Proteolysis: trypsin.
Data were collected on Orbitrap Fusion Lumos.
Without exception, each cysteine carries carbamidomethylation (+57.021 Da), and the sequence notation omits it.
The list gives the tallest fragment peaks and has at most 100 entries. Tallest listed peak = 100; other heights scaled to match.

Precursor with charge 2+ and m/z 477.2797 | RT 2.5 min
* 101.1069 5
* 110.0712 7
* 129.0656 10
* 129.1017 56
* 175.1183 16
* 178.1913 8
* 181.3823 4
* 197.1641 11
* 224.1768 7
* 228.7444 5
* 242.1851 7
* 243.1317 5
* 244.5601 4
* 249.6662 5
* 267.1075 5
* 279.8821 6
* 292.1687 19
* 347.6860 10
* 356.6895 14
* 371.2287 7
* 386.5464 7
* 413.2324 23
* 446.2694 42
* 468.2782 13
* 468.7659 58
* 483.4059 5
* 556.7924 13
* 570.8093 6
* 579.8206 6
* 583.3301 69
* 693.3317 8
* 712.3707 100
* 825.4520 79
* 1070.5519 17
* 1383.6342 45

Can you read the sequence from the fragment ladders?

The precursor appears at m/z 477.2797 with charge 2+; its neutral mass is 952.545 Da.

Beginning at water plus a proton (19.018), read the y ions from the C-terminus:
y1 175.1183: +156.1005 = R
y(n) 446.2694: +271.1511 = an unassigned stretch
y(n) 583.3301: +137.0607 = H
y(n) 712.3707: +129.0406 = E
y(n) 825.4520: +113.0813 = L/I
The last y ion falls 128.10 short of MH+, which corresponds to K

b ladder (N-terminus first), start = proton (1.007):
b2 242.1851: +241.1778 = possibly K + L/I (order not shown)
b3 371.2287: +129.0436 = E

These singly charged ions give only part of the sequence: KLEH<271.1511>R. L is written for L/I.

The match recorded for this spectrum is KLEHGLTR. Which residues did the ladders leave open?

Gap 271.1511 -> GLT (271.153)
Peptide mass: 952.545 Da (calculated).

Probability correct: 99%
Peak annotations: 101.1069 [a1], 110.0712 [Imm-H], 175.1183 [y1], 224.1768 [b2-H2O], 242.1851 [b2], 243.1317 [internal LE], 267.1075 [internal EH], 292.1687 [y5^2+], 347.6860 [y6-H2O^2+], 356.6895 [y6^2+], 371.2287 [b3], 413.2324 [y7^2+], 446.2694 [y4], 468.2782 [prec-H2O^2+], 468.7659 [prec-NH3^2+], 583.3301 [y5], 712.3707 [y6], 825.4520 [y7]